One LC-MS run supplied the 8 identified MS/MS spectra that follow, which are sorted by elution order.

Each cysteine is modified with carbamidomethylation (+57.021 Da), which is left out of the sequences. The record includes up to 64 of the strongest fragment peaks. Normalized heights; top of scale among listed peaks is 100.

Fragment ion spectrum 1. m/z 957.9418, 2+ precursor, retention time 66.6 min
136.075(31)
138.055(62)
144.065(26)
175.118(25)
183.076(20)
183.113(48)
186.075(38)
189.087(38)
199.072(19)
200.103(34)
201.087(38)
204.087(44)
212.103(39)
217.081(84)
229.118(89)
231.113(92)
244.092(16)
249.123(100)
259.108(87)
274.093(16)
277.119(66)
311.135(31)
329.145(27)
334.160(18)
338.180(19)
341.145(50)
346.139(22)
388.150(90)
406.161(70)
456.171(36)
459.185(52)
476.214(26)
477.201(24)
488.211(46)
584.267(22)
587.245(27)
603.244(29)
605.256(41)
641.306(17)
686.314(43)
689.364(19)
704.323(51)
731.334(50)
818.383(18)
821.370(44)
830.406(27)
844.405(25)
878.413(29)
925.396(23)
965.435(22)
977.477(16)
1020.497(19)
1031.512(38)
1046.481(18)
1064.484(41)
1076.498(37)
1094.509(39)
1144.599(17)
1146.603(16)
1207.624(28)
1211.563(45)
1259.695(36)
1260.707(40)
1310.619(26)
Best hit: EFEAQVFKDPNEFSEV (99%)
Explained intensity: 62%
Fragment matches:
136.075(31) ?
138.055(62) ?
144.065(26) ?
175.118(25) ?
183.076(20) int. EA-18
183.113(48) ?
186.075(38) ?
189.087(38) int. SE-28
199.072(19) int. SE-18
200.103(34) int. AQ
201.087(38) int. EA
204.087(44) ?
212.103(39) int. PN
217.081(84) int. SE
229.118(89) y2-18
231.113(92) ?
244.092(16) int. NE
249.123(100) a2
259.108(87) b2-18
274.093(16) ?
277.119(66) b2
311.135(31) int. EAQ-18
329.145(27) int. EAQ
334.160(18) y3
338.180(19) ?
341.145(50) int. PNE
346.139(22) ?
388.150(90) b3-18
406.161(70) b3
456.171(36) int. DPNE
459.185(52) b4-18
476.214(26) int. FEAQ
477.201(24) b4
488.211(46) int. PNEF
584.267(22) ?
587.245(27) b5-18
603.244(29) ?
605.256(41) b5
641.306(17) ?
686.314(43) b6-18
689.364(19) ?
704.323(51) b6
731.334(50) ?
818.383(18) ?
821.370(44) y7
830.406(27) ?
844.405(25) ?
878.413(29) ?
925.396(23) ?
965.435(22) ?
977.477(16) ?
1020.497(19) ?
1031.512(38) ?
1046.481(18) y9-18
1064.484(41) y9
1076.498(37) b9-18
1094.509(39) b9
1144.599(17) ?
1146.603(16) ?
1207.624(28) ?
1211.563(45) y10
1259.695(36) ?
1260.707(40) ?
1310.619(26) y11

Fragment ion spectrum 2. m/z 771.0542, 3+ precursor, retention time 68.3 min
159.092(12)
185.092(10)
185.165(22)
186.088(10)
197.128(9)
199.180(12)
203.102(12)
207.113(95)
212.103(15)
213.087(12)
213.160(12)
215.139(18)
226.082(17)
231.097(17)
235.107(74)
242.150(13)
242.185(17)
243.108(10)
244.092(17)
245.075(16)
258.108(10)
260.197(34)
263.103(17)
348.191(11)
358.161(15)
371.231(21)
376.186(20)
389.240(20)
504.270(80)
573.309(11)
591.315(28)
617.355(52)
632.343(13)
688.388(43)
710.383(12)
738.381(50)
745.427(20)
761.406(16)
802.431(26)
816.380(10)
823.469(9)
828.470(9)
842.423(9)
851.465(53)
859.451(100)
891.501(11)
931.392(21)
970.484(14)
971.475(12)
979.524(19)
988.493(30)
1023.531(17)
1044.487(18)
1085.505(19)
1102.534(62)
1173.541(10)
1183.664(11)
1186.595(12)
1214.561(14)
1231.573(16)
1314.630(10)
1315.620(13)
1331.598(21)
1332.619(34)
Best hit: AYLKDFLQTENEGNAIDELK (99%)
Explained intensity: 77%; Protein match: Uncharacterized protein (JEQ12_011130, A0A6P3EQJ2); Residues: 45-64; Organism: Ovis aries
Fragment matches:
159.092(12) ?
185.092(10) ?
185.165(22) ?
186.088(10) int. NA
197.128(9) ?
199.180(12) ?
203.102(12) int. TE-28
207.113(95) a2
212.103(15) ?
213.087(12) int. TE-18
213.160(12) ?
215.139(18) ?
226.082(17) int. EN-18
231.097(17) int. TE
235.107(74) b2
242.150(13) int. LQ
242.185(17) y2-18
243.108(10) int. GNA
244.092(17) int. EN
245.075(16) int. DE
258.108(10) ?
260.197(34) y2
263.103(17) int. DF
348.191(11) b3
358.161(15) int. IDE
371.231(21) y3-18
376.186(20) int. DFL
389.240(20) y3
504.270(80) y4
573.309(11) ?
591.315(28) b5
617.355(52) y5
632.343(13) ?
688.388(43) y6
710.383(12) a6
738.381(50) b6
745.427(20) ?
761.406(16) ?
802.431(26) y7
816.380(10) ?
823.469(9) a7
828.470(9) ?
842.423(9) y8-17
851.465(53) b7
859.451(100) y8
891.501(11) ?
931.392(21) ?
970.484(14) y9-18
971.475(12) y9-17
979.524(19) b8
988.493(30) y9
1023.531(17) ?
1044.487(18) ?
1085.505(19) y10-17
1102.534(62) y10
1173.541(10) ?
1183.664(11) ?
1186.595(12) ?
1214.561(14) y11-17
1231.573(16) y11
1314.630(10) ?
1315.620(13) ?
1331.598(21) ?
1332.619(34) y12

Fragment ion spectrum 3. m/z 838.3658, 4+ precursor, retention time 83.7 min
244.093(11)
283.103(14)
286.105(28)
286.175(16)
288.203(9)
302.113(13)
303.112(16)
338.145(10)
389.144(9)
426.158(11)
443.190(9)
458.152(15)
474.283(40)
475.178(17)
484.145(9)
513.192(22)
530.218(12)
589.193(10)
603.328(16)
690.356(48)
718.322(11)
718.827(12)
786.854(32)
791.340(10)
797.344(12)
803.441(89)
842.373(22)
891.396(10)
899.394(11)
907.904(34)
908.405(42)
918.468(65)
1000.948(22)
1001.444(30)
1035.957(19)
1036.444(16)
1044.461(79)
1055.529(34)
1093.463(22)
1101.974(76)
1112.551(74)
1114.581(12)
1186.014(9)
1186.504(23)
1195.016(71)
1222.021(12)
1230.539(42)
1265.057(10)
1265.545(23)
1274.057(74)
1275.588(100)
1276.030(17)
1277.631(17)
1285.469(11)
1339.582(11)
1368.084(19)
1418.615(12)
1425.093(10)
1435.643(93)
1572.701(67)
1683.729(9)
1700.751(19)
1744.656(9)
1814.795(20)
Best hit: VVSSENGMSAWDSWNQHCYGHDLSEWLR (99%)
Explained intensity: 80%; Protein match: Uncharacterized protein (LOC101115856, A0AC11CGU6); Residues: 123-150; Organism: Ovis aries
Fragment matches:
244.093(11) int. EN
283.103(14) ?
286.105(28) ?
286.175(16) b3
288.203(9) y2
302.113(13) int. WD
303.112(16) int. NGM
338.145(10) ?
389.144(9) int. WDS
426.158(11) int. QHC
443.190(9) ?
458.152(15) ?
474.283(40) y3
475.178(17) ?
484.145(9) ?
513.192(22) ?
530.218(12) ?
589.193(10) ?
603.328(16) y4
690.356(48) y5
718.322(11) y11^2
718.827(12) y11^2+i
786.854(32) y12^2
791.340(10) ?
797.344(12) ?
803.441(89) y6
842.373(22) y13-17^2
891.396(10) b9
899.394(11) y14-17^2
907.904(34) y14^2
908.405(42) y14^2+i
918.468(65) y7
1000.948(22) y15^2
1001.444(30) y15^2+i
1035.957(19) y16-17^2
1036.444(16) ?
1044.461(79) y16^2
1055.529(34) y8
1093.463(22) y17-17^2
1101.974(76) y17^2
1112.551(74) y9
1114.581(12) ?
1186.014(9) y18-18^2
1186.504(23) y18-17^2
1195.016(71) y18^2
1222.021(12) y19-17^2
1230.539(42) y19^2
1265.057(10) y20-18^2
1265.545(23) y20-17^2
1274.057(74) y20^2
1275.588(100) ?
1276.030(17) ?
1277.631(17) ?
1285.469(11) ?
1339.582(11) y21^2
1368.084(19) y22^2
1418.615(12) y11-17
1425.093(10) y23^2
1435.643(93) y11
1572.701(67) y12
1683.729(9) y13-17
1700.751(19) y13
1744.656(9) ?
1814.795(20) y14

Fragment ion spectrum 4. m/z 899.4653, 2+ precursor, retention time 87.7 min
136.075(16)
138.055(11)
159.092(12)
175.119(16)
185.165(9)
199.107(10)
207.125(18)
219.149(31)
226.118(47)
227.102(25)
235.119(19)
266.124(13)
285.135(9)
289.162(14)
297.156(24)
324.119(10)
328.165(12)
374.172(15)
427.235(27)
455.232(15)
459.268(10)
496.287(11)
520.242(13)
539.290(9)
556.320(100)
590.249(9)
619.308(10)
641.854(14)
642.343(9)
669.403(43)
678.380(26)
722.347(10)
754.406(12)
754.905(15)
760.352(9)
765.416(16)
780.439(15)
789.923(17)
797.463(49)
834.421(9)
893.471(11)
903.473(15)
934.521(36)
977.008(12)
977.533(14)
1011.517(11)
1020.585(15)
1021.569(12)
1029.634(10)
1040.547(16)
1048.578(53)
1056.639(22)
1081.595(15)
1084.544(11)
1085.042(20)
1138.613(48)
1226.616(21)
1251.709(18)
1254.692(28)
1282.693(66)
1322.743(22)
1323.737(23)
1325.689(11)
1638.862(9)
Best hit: EPFVVWFQSPYTAVK (99%)
Explained intensity: 15%
Fragment matches:
136.075(16) imm. Y
138.055(11) ?
159.092(12) imm. W
175.119(16) ?
185.165(9) ?
199.107(10) a2
207.125(18) ?
219.149(31) ?
226.118(47) ?
227.102(25) b2
235.119(19) ?
266.124(13) ?
285.135(9) ?
289.162(14) ?
297.156(24) ?
324.119(10) ?
328.165(12) ?
374.172(15) b3
427.235(27) ?
455.232(15) b4-18
459.268(10) ?
496.287(11) ?
520.242(13) ?
539.290(9) ?
556.320(100) ?
590.249(9) ?
619.308(10) ?
641.854(14) ?
642.343(9) ?
669.403(43) ?
678.380(26) y6
722.347(10) ?
754.406(12) ?
754.905(15) ?
760.352(9) ?
765.416(16) y7
780.439(15) ?
789.923(17) ?
797.463(49) ?
834.421(9) ?
893.471(11) y8
903.473(15) ?
934.521(36) ?
977.008(12) ?
977.533(14) ?
1011.517(11) ?
1020.585(15) ?
1021.569(12) ?
1029.634(10) ?
1040.547(16) y9
1048.578(53) ?
1056.639(22) ?
1081.595(15) ?
1084.544(11) ?
1085.042(20) ?
1138.613(48) ?
1226.616(21) y10
1251.709(18) ?
1254.692(28) ?
1282.693(66) ?
1322.743(22) ?
1323.737(23) ?
1325.689(11) y11
1638.862(9) ?

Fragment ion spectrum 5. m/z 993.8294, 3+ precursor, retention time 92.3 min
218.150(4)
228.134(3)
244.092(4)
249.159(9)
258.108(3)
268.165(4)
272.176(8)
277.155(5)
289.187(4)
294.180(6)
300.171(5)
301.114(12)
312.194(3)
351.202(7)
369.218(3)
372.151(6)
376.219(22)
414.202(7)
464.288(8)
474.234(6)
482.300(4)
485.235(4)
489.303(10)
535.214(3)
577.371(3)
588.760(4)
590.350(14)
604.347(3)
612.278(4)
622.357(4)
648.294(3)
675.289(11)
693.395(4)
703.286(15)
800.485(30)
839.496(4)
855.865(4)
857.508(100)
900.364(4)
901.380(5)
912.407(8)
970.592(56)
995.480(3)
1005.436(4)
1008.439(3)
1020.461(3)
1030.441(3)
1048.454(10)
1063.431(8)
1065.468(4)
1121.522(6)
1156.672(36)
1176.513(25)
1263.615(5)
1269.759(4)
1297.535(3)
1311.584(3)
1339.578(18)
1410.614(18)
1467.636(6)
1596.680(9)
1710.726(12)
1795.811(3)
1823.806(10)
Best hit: LYECHPTFQYAGENLWLGPLTISAAK (99%)
Explained intensity: 85%
Fragment matches:
218.150(4) y2
228.134(3) int. NL
244.092(4) int. EN
249.159(9) a2
258.108(3) int. AGE
268.165(4) int. LGP
272.176(8) int. LW-28
277.155(5) b2
289.187(4) y3
294.180(6) int. PLT-18
300.171(5) int. LW
301.114(12) int. GEN
312.194(3) int. PLT
351.202(7) ?
369.218(3) ?
372.151(6) int. AGEN
376.219(22) y4
414.202(7) ?
464.288(8) ?
474.234(6) int. PTFQ
482.300(4) ?
485.235(4) ?
489.303(10) y5
535.214(3) ?
577.371(3) ?
588.760(4) b9^2
590.350(14) y6
604.347(3) ?
612.278(4) ?
622.357(4) ?
648.294(3) ?
675.289(11) a5
693.395(4) ?
703.286(15) b5
800.485(30) y8
839.496(4) y9-18
855.865(4) b14^2
857.508(100) y9
900.364(4) ?
901.380(5) b7
912.407(8) b15^2
970.592(56) y10
995.480(3) ?
1005.436(4) b16^2
1008.439(3) ?
1020.461(3) a8
1030.441(3) b8-18
1048.454(10) b8
1063.431(8) ?
1065.468(4) ?
1121.522(6) ?
1156.672(36) y11
1176.513(25) b9
1263.615(5) ?
1269.759(4) y12
1297.535(3) ?
1311.584(3) a10
1339.578(18) b10
1410.614(18) b11
1467.636(6) b12
1596.680(9) b13
1710.726(12) b14
1795.811(3) a15
1823.806(10) b15

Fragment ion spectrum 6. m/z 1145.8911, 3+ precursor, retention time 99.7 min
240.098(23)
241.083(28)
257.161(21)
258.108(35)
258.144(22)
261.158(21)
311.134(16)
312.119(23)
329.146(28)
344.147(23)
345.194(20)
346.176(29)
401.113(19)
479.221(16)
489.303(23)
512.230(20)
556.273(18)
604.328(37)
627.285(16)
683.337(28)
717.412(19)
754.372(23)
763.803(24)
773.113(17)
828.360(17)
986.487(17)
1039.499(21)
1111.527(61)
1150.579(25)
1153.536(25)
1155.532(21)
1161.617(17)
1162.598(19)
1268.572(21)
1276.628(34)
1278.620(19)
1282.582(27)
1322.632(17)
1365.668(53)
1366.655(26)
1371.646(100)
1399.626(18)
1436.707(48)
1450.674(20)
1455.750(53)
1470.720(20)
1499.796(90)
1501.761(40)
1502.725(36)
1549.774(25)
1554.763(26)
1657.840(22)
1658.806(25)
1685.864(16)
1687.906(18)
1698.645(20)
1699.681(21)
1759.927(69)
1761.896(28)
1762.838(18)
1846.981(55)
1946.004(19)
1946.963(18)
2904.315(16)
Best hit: QEAPAPELDGQRVEEEPGVQDMEALIDTIQK (90%)
Explained intensity: 24%
Fragment matches:
240.098(23) b2-18
241.083(28) b2-17
257.161(21) y2-18
258.108(35) b2
258.144(22) y2-17
261.158(21) ?
311.134(16) b3-18
312.119(23) b3-17
329.146(28) b3
344.147(23) ?
345.194(20) ?
346.176(29) ?
401.113(19) ?
479.221(16) b5-18
489.303(23) y4
512.230(20) ?
556.273(18) ?
604.328(37) y5
627.285(16) ?
683.337(28) ?
717.412(19) y6
754.372(23) ?
763.803(24) ?
773.113(17) ?
828.360(17) ?
986.487(17) ?
1039.499(21) ?
1111.527(61) ?
1150.579(25) y20^2
1153.536(25) ?
1155.532(21) ?
1161.617(17) y10
1162.598(19) ?
1268.572(21) ?
1276.628(34) y11
1278.620(19) ?
1282.582(27) ?
1322.632(17) ?
1365.668(53) ?
1366.655(26) ?
1371.646(100) ?
1399.626(18) ?
1436.707(48) ?
1450.674(20) ?
1455.750(53) ?
1470.720(20) ?
1499.796(90) ?
1501.761(40) ?
1502.725(36) b14-18
1549.774(25) ?
1554.763(26) ?
1657.840(22) y15
1658.806(25) ?
1685.864(16) ?
1687.906(18) ?
1698.645(20) ?
1699.681(21) ?
1759.927(69) ?
1761.896(28) ?
1762.838(18) ?
1846.981(55) ?
1946.004(19) ?
1946.963(18) ?
2904.315(16) ?

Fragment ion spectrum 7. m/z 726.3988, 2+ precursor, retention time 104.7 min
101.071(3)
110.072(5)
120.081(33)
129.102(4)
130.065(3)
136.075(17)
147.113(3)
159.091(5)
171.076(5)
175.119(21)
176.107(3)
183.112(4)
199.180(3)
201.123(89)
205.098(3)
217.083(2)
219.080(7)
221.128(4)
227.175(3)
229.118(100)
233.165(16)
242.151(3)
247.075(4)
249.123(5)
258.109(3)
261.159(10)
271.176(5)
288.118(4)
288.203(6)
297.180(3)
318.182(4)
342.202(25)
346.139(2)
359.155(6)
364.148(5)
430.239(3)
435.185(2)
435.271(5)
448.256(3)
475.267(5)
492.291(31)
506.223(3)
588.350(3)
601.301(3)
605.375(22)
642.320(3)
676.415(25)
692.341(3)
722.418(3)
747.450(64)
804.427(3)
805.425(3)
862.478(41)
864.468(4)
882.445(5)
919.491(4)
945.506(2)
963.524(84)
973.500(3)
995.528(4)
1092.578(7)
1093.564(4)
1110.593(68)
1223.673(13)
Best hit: DLLFTDAAIGFLR (99%)
Explained intensity: 87%
Fragment matches:
101.071(3) ?
110.072(5) ?
120.081(33) imm. F
129.102(4) ?
130.065(3) ?
136.075(17) ?
147.113(3) ?
159.091(5) ?
171.076(5) ?
175.119(21) y1
176.107(3) ?
183.112(4) ?
199.180(3) int. LL-28
201.123(89) a2
205.098(3) int. GF
217.083(2) int. TD
219.080(7) ?
221.128(4) int. FT-28
227.175(3) int. LL
229.118(100) b2
233.165(16) int. LF-28
242.151(3) int. AIG
247.075(4) ?
249.123(5) int. FT
258.109(3) int. DAA
261.159(10) int. LF
271.176(5) y2-17
288.118(4) int. TDA
288.203(6) y2
297.180(3) ?
318.182(4) int. IGF
342.202(25) b3
346.139(2) int. FTD-18
359.155(6) int. TDAA
364.148(5) int. FTD
430.239(3) ?
435.185(2) int. FTDA
435.271(5) y3
448.256(3) ?
475.267(5) y4-17
492.291(31) y4
506.223(3) ?
588.350(3) y5-17
601.301(3) ?
605.375(22) y5
642.320(3) ?
676.415(25) y6
692.341(3) ?
722.418(3) ?
747.450(64) y7
804.427(3) ?
805.425(3) ?
862.478(41) y8
864.468(4) ?
882.445(5) ?
919.491(4) ?
945.506(2) y9-18
963.524(84) y9
973.500(3) ?
995.528(4) ?
1092.578(7) y10-18
1093.564(4) y10-17
1110.593(68) y10
1223.673(13) y11

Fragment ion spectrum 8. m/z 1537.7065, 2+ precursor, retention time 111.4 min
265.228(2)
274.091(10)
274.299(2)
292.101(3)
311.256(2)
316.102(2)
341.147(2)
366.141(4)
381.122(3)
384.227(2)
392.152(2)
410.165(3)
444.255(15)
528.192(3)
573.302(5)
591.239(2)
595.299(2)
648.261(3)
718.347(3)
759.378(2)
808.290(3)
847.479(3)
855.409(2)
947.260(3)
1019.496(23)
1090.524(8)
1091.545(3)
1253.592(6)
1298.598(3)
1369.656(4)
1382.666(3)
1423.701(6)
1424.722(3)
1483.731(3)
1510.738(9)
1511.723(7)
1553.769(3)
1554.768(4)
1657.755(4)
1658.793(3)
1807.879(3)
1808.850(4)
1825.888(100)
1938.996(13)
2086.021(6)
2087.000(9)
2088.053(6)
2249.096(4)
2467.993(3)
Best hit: EAGTSYGCYFIPAFSGLYAPYWEPTAR (90%)
Explained intensity: 69%; Protein match: Glycerol kinase 2 (GK2, A0AC11B6S9); Residues: 351-377; Organism: Ovis aries
Fragment matches:
265.228(2) ?
274.091(10) ?
274.299(2) ?
292.101(3) ?
311.256(2) ?
316.102(2) ?
341.147(2) b4-18
366.141(4) ?
381.122(3) int. YGC
384.227(2) ?
392.152(2) ?
410.165(3) ?
444.255(15) y4
528.192(3) int. GCYF
573.302(5) y5
591.239(2) b6-18
595.299(2) ?
648.261(3) b7-18
718.347(3) ?
759.378(2) y6
808.290(3) b8-18
847.479(3) ?
855.409(2) ?
947.260(3) ?
1019.496(23) y8
1090.524(8) y9
1091.545(3) ?
1253.592(6) y10
1298.598(3) ?
1369.656(4) ?
1382.666(3) ?
1423.701(6) y12
1424.722(3) ?
1483.731(3) ?
1510.738(9) y13
1511.723(7) ?
1553.769(3) ?
1554.768(4) ?
1657.755(4) ?
1658.793(3) ?
1807.879(3) y16-18
1808.850(4) y16-17
1825.888(100) y16
1938.996(13) y17
2086.021(6) y18
2087.000(9) ?
2088.053(6) ?
2249.096(4) y19
2467.993(3) ?

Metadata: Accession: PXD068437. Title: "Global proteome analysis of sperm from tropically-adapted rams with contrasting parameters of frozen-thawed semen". The sample comes from Ovis aries. Label-free shotgun proteomics of sperm from tropically adapted hair rams classified as high or low semen freezability based on the loss of post-thaw motility. Each ram contributed two pooled sperm samples, from odd- and even-numbered collection days, each run in technical duplicate. The aim was to find proteins linked to sperm cryotolerance. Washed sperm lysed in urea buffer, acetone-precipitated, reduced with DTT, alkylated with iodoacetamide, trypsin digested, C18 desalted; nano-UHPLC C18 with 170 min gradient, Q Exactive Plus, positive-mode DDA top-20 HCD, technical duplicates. The sample: strain: hair sheep. The digestion used trypsin. What were the spectra measured on? Q Exactive Plus.